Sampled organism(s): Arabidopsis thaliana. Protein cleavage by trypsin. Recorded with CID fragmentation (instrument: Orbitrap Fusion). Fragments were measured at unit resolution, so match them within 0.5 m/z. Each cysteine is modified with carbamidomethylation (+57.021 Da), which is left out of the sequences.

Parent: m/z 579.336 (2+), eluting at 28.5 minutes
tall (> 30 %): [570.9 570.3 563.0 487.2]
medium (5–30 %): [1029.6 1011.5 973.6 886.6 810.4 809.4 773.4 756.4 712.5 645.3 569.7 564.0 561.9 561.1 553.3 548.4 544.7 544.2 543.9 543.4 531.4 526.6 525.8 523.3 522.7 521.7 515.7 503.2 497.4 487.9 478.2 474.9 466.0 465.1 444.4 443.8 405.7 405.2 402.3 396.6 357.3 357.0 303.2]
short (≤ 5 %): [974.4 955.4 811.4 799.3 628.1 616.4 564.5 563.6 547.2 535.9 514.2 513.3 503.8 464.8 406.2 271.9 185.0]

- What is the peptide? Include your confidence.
  * IASLQNEVRK - almost certain

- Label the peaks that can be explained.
  b2 (185.0) | y2 (303.2) | y3 (402.3) | y7²⁺ (443.8) | y8²⁺ (487.2) | y9²⁺ (522.7) | y4 (531.4) | parent-H2O²⁺ (570.3) | y5 (645.3) | y6 (773.4) | y7 (886.6) | y8-H2O (955.4) | y8 (973.6) | b9 (1011.5)

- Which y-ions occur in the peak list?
  y2, y3, y4, y5, y6, y7, y8 and y9.

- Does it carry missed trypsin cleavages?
  1 (after R9).